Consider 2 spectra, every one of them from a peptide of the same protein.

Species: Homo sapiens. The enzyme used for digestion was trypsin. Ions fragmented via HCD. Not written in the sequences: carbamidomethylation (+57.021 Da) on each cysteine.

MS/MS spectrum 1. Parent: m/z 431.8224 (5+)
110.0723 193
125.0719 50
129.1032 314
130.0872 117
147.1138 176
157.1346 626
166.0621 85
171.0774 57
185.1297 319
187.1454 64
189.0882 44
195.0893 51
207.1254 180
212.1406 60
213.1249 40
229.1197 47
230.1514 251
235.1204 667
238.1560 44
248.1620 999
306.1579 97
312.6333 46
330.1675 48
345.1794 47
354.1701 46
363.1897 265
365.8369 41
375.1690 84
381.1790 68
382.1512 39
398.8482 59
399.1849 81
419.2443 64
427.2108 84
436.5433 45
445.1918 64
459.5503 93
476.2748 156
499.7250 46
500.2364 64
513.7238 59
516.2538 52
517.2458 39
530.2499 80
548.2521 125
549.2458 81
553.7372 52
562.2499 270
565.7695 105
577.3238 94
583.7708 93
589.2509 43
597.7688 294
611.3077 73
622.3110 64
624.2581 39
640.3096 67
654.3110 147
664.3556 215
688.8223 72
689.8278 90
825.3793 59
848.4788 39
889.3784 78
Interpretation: LAPHM(+15.99)QNAGHPHALSTLDTK
Est. probability: 0.99
Annotation:
- H immonium, 110.0723
- y1-H2O, 129.1032
- y1-NH3, 130.0872
- y1, 147.1138
- a2, 157.1346
- internal-ST-H2O, 171.0774
- b2, 185.1297
- internal-ST, 189.0882
- internal-GH, 195.0893
- internal-PH-CO, 207.1254
- internal-LD, 229.1197
- y2-H2O, 230.1514
- internal-PH, 235.1204
- y2, 248.1620
- internal-APH, 306.1579
- internal-TLD, 330.1675
- y3-H2O, 345.1794
- y3, 363.1897
- b4, 419.2443
- b12+++, 436.5433
- y4, 476.2748
- y5, 577.3238
- internal-PHM(+15.99)QN, 624.2581
- b12++, 654.3110
- y6, 664.3556
- b13++, 689.8278
- y8, 848.4788

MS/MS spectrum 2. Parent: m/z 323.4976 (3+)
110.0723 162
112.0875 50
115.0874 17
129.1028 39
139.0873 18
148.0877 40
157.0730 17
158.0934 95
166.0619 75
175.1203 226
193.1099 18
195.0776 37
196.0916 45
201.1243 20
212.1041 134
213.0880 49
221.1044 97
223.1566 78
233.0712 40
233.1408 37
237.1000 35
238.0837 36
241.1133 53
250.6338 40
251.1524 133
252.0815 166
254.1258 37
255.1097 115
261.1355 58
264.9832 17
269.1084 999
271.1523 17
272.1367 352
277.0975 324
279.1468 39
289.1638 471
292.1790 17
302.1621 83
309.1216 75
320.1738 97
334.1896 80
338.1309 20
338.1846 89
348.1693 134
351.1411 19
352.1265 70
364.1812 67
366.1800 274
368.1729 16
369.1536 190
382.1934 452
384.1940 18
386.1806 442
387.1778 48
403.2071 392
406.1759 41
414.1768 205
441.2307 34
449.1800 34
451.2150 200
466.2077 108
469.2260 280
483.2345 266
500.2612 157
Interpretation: MHISPNNR
Est. probability: 0.99
Annotation:
- H immonium, 110.0723
- R-NH3 immonium, 112.0875
- y1-NH3, 158.0934
- y1, 175.1203
- internal-IS, 201.1243
- internal-PN, 212.1041
- internal-HI-CO, 223.1566
- a2, 241.1133
- y4++, 250.6338
- internal-HI, 251.1524
- b2, 269.1084
- y2-H2O, 271.1523
- y2-NH3, 272.1367
- y2, 289.1638
- internal-HIS-H2O, 320.1738
- internal-HIS, 338.1846
- b3-H2O, 364.1812
- b3, 382.1934
- y3-NH3, 386.1806
- y3, 403.2071
- a4, 441.2307
- b4-H2O, 451.2150
- b4, 469.2260
- y4-NH3, 483.2345
- y4, 500.2612

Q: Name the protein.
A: LIM domain kinase 2 (LIMK2, P53671).

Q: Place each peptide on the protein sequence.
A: MHISPNNR (188-195), LAPHMQNAGHPHALSTLDTK (253-272).

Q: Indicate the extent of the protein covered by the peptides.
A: 4% of the protein: 28 of 638 residues.